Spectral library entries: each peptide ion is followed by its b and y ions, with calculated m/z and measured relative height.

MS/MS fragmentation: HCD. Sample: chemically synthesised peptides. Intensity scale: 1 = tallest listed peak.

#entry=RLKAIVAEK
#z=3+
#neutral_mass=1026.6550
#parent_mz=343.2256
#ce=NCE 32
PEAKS
peak 147.113 I=0.850 [y1];
peak 235.166 I=0.480 [b4++];
peak 270.192 I=0.340 [b2];
peak 276.155 I=0.570 [y2];
peak 291.708 I=0.060 [b5++];
peak 347.193 I=1.000 [y3];
peak 398.287 I=0.790 [b3];
peak 446.261 I=0.810 [y4];
peak 469.325 I=0.920 [b4];
peak 559.345 I=0.150 [y5];
peak 582.409 I=0.230 [b5];
peak 752.514 I=0.060 [b7]

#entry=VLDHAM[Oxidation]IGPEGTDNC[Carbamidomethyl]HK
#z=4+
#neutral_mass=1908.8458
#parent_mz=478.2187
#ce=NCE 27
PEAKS
peak 147.113 I=0.100 [y1];
peak 213.160 I=0.120 [b2];
peak 225.096 I=0.020 [y5+++];
peak 233.126 I=0.020 [b4++];
peak 268.645 I=0.010 [b5++];
peak 279.626 I=0.110 [y4++];
peak 284.172 I=0.050 [y2];
peak 337.140 I=0.060 [y5++];
peak 342.163 I=0.140 [b6++];
peak 353.150 I=0.130 [y9+++];
peak 372.158 I=0.030 [y10+++];
peak 387.664 I=0.090 [y6++];
peak 398.705 I=0.020 [b7++];
peak 416.174 I=0.260 [y7++];
peak 427.215 I=0.070 [b8++];
peak 444.202 I=0.040 [y3];
peak 465.246 I=0.020 [b4];
peak 480.696 I=0.050 [y8++];
peak 528.229 I=0.190 [y14+++];
peak 529.222 I=0.830 [y9++];
peak 536.283 I=0.060 [b5];
peak 557.733 I=0.410 [y10++];
peak 558.245 I=0.330 [y4];
peak 566.572 I=0.720 [y15+++];
peak 568.774 I=0.020 [b11++];
peak 604.266 I=1.000 [y16+++];
peak 614.275 I=0.110 [y11++];
peak 673.272 I=0.210 [y5];
peak 683.318 I=0.260 [b6];
peak 687.792 I=0.050 [y12++];
peak 723.311 I=0.090 [y13++];
peak 774.320 I=0.100 [y6];
peak 791.840 I=0.020 [y14++];
peak 831.341 I=0.410 [y7];
peak 853.424 I=0.060 [b8];
peak 960.384 I=0.120 [y8];
peak 1057.437 I=0.100 [y9];
peak 1114.458 I=0.030 [y10]

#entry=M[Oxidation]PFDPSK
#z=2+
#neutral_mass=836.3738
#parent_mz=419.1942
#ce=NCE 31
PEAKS
peak 147.113 I=0.220 [y1];
peak 234.145 I=0.280 [y2];
peak 245.095 I=0.050 [b2];
peak 331.198 I=1.000 [y3];
peak 345.676 I=0.090 [y6++];
peak 392.164 I=0.020 [b3];
peak 446.225 I=0.140 [y4];
peak 507.191 I=0.090 [b4];
peak 593.293 I=0.100 [y5];
peak 690.346 I=0.200 [y6]

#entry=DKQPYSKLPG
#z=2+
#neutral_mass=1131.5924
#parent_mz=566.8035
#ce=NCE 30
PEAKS
peak 173.092 I=1.000 [y2];
peak 244.129 I=0.320 [b2];
peak 286.176 I=0.090 [y3];
peak 372.188 I=0.450 [b3];
peak 445.243 I=0.030 [y8++];
peak 480.761 I=0.040 [b8++];
peak 501.303 I=0.040 [y5];
peak 761.419 I=0.310 [y7];
peak 847.431 I=0.080 [b7];
peak 889.478 I=0.040 [y8];
peak 960.515 I=0.270 [b8]

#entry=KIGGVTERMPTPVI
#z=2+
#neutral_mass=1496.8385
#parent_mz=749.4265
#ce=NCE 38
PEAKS
peak 132.102 I=0.042 [y1];
peak 231.170 I=0.083 [y2];
peak 242.186 I=0.167 [b2];
peak 299.208 I=0.083 [b3];
peak 328.223 I=0.333 [y3];
peak 421.248 I=0.062 [b8++];
peak 455.298 I=0.042 [b5];
peak 486.768 I=0.083 [b9++];
peak 526.324 I=0.042 [y5];
peak 535.295 I=0.062 [b10++];
peak 571.816 I=0.042 [y10++];
peak 585.819 I=0.083 [b11++];
peak 634.345 I=0.042 [b12++];
peak 657.364 I=0.021 [y6];
peak 813.465 I=0.125 [y7];
peak 841.489 I=0.062 [b8];
peak 942.508 I=0.083 [y8];
peak 972.530 I=0.062 [b9];
peak 1043.555 I=0.271 [y9];
peak 1142.624 I=0.292 [y10];
peak 1170.630 I=0.083 [b11];
peak 1199.645 I=0.125 [y11];
peak 1256.667 I=1.000 [y12];
peak 1369.751 I=0.271 [y13]

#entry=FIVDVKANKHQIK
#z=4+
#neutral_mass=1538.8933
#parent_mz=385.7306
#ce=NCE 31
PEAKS
peak 147.113 I=0.660 [y1];
peak 260.197 I=0.170 [y2];
peak 261.160 I=0.300 [b2];
peak 263.161 I=0.160 [y4++];
peak 322.866 I=0.020 [y8+++];
peak 327.208 I=0.080 [y5++];
peak 339.203 I=0.020 [b9+++];
peak 355.889 I=0.370 [y9+++];
peak 360.228 I=0.020 [b3];
peak 384.230 I=0.040 [y6++];
peak 388.255 I=0.110 [y3];
peak 394.231 I=0.100 [y10+++];
peak 419.748 I=0.340 [y7++];
peak 427.254 I=0.260 [y11+++];
peak 464.949 I=0.030 [y12+++];
peak 483.796 I=0.820 [y8++];
peak 525.314 I=0.370 [y4];
peak 533.330 I=0.550 [y9++];
peak 574.324 I=0.030 [b5];
peak 576.830 I=0.020 [b10++];
peak 590.844 I=1.000 [y10++];
peak 640.378 I=0.380 [y11++];
peak 653.409 I=0.070 [y5];
peak 767.452 I=0.110 [y6];
peak 838.489 I=0.260 [y7];
peak 966.584 I=0.060 [y8]

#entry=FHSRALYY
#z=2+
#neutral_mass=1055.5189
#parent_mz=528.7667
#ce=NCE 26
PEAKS
peak 182.081 I=0.340 [y1];
peak 285.135 I=0.350 [b2];
peak 300.156 I=0.010 [b5++];
peak 345.145 I=0.180 [y2];
peak 356.698 I=0.220 [b6++];
peak 372.167 I=0.020 [b3];
peak 438.230 I=0.520 [b7++];
peak 455.233 I=0.630 [y7++];
peak 529.266 I=1.000 [y4];
peak 599.305 I=0.040 [b5];
peak 685.367 I=0.050 [y5];
peak 712.389 I=0.320 [b6];
peak 772.399 I=0.680 [y6];
peak 875.452 I=0.250 [b7];
peak 909.458 I=0.050 [y7]

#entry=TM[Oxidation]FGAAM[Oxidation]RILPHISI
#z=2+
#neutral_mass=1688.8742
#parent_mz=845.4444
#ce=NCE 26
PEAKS
peak 219.134 I=0.010 [y2];
peak 249.090 I=0.100 [b2];
peak 332.218 I=0.030 [y3];
peak 396.159 I=0.020 [b3];
peak 453.180 I=0.010 [b4];
peak 469.277 I=0.060 [y4];
peak 506.241 I=0.030 [b9++];
peak 524.217 I=0.020 [b5];
peak 548.321 I=0.020 [y9++];
peak 562.783 I=0.030 [b10++];
peak 566.330 I=0.860 [y5];
peak 611.310 I=0.050 [b11++];
peak 679.414 I=0.070 [y6];
peak 679.839 I=1.000 [b12++];
peak 721.403 I=0.080 [y13++];
peak 736.381 I=1.000 [b13++];
peak 779.897 I=0.400 [b14++];
peak 794.921 I=0.020 [y14++];
peak 898.391 I=0.020 [b8];
peak 1011.475 I=0.070 [b9];
peak 1095.634 I=0.020 [y9];
peak 1124.559 I=0.810 [b10];
peak 1166.671 I=0.030 [y10];
peak 1221.612 I=0.020 [b11];
peak 1294.730 I=0.040 [y12];
peak 1358.671 I=0.040 [b12];
peak 1441.798 I=0.040 [y13]

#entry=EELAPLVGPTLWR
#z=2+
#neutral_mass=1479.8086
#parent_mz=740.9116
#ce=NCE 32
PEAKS
peak 175.119 I=0.040 [y1];
peak 259.092 I=0.330 [b2];
peak 361.198 I=0.020 [y2];
peak 372.177 I=0.200 [b3];
peak 443.214 I=0.040 [b4];
peak 519.808 I=0.110 [y9++];
peak 555.327 I=0.010 [y10++];
peak 672.383 I=0.110 [y5];
peak 729.404 I=0.450 [y6];
peak 828.473 I=0.230 [y7];
peak 941.557 I=0.070 [y8];
peak 1038.609 I=1.000 [y9];
peak 1109.647 I=0.120 [y10];
peak 1222.731 I=0.040 [y11]

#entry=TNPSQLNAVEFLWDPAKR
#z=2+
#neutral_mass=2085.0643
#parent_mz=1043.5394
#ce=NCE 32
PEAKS
peak 175.119 I=0.150 [y1];
peak 216.098 I=0.170 [b2];
peak 313.151 I=0.250 [b3];
peak 400.183 I=0.030 [b4];
peak 471.304 I=1.000 [y4];
peak 528.241 I=0.050 [b5];
peak 586.331 I=0.120 [y5];
peak 641.325 I=0.070 [b6];
peak 755.368 I=0.020 [b7];
peak 772.410 I=0.170 [y6];
peak 779.922 I=0.010 [y13++];
peak 826.405 I=0.050 [b8];
peak 843.952 I=0.030 [y14++];
peak 885.494 I=0.100 [y7];
peak 887.468 I=0.030 [y15++];
peak 925.474 I=0.020 [b9];
peak 935.994 I=0.380 [y16++];
peak 993.016 I=0.020 [y17++];
peak 1032.562 I=0.190 [y8];
peak 1161.605 I=0.300 [y9];
peak 1201.585 I=0.020 [b11];
peak 1260.674 I=0.210 [y10];
peak 1314.669 I=0.020 [b12];
peak 1331.711 I=0.160 [y11];
peak 1445.754 I=0.300 [y12];
peak 1558.838 I=0.190 [y13];
peak 1686.896 I=0.040 [y14];
peak 1773.928 I=0.030 [y15];
peak 1870.981 I=0.020 [y16]

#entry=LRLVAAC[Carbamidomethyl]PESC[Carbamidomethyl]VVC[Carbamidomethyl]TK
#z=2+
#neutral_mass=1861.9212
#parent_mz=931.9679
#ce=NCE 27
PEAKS
peak 147.113 I=0.170 [y1];
peak 248.160 I=0.350 [y2];
peak 270.192 I=0.040 [b2];
peak 383.277 I=0.040 [b3];
peak 408.191 I=1.000 [y3];
peak 482.345 I=0.100 [b4];
peak 505.776 I=0.060 [b9++];
peak 507.260 I=0.490 [y4];
peak 553.382 I=0.110 [b5];
peak 606.328 I=0.070 [y5];
peak 624.419 I=0.190 [b6];
peak 629.308 I=0.140 [b11++];
peak 678.842 I=0.200 [b12++];
peak 728.376 I=0.170 [b13++];
peak 766.359 I=0.070 [y6];
peak 784.450 I=0.460 [b7];
peak 808.391 I=0.090 [b14++];
peak 853.391 I=0.170 [y7];
peak 1010.545 I=0.210 [b9];
peak 1079.486 I=0.330 [y9];
peak 1097.577 I=0.120 [b10];
peak 1239.517 I=0.110 [y10];
peak 1257.608 I=0.180 [b11];
peak 1310.554 I=0.060 [y11];
peak 1356.676 I=0.380 [b12];
peak 1381.591 I=0.120 [y12];
peak 1455.745 I=0.760 [b13];
peak 1615.775 I=0.220 [b14];
peak 1716.823 I=0.100 [b15]

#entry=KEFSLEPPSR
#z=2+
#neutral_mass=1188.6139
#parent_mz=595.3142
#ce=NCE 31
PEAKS
peak 175.119 I=0.090 [y1];
peak 258.145 I=0.110 [b2];
peak 359.204 I=0.030 [y3];
peak 405.213 I=0.090 [b3];
peak 456.257 I=1.000 [y4];
peak 492.245 I=0.040 [b4];
peak 531.267 I=0.010 [y9++];
peak 585.299 I=0.230 [y5];
peak 605.329 I=0.060 [b5];
peak 698.383 I=0.180 [y6];
peak 734.372 I=0.150 [b6];
peak 785.415 I=0.390 [y7];
peak 831.425 I=0.030 [b7];
peak 932.484 I=0.860 [y8];
peak 1061.526 I=0.540 [y9]

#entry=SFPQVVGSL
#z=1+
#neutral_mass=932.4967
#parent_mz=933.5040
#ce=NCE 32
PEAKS
peak 235.108 I=0.080 [b2];
peak 276.155 I=0.110 [y3];
peak 332.160 I=0.070 [b3];
peak 375.224 I=0.070 [y4];
peak 460.219 I=0.380 [b4];
peak 474.292 I=0.150 [y5];
peak 559.287 I=0.620 [b5];
peak 658.356 I=0.120 [b6];
peak 699.404 I=1.000 [y7];
peak 715.377 I=0.060 [b7];
peak 802.409 I=0.040 [b8]

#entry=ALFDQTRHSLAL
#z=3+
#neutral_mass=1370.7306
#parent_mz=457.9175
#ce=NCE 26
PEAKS
peak 132.102 I=0.080 [y1];
peak 185.128 I=0.130 [b2];
peak 203.139 I=0.060 [y2];
peak 463.264 I=0.040 [y8++];
peak 485.249 I=0.020 [b8++];
peak 520.778 I=0.120 [y9++];
peak 528.765 I=0.370 [b9++];
peak 540.314 I=0.010 [y5];
peak 585.307 I=0.160 [b10++];
peak 594.312 I=1.000 [y10++];
peak 620.825 I=0.090 [b11++];
peak 650.854 I=0.130 [y11++];
peak 696.415 I=0.010 [y6];
peak 797.463 I=0.020 [y7];
peak 925.521 I=0.010 [y8];
peak 1040.548 I=0.020 [y9]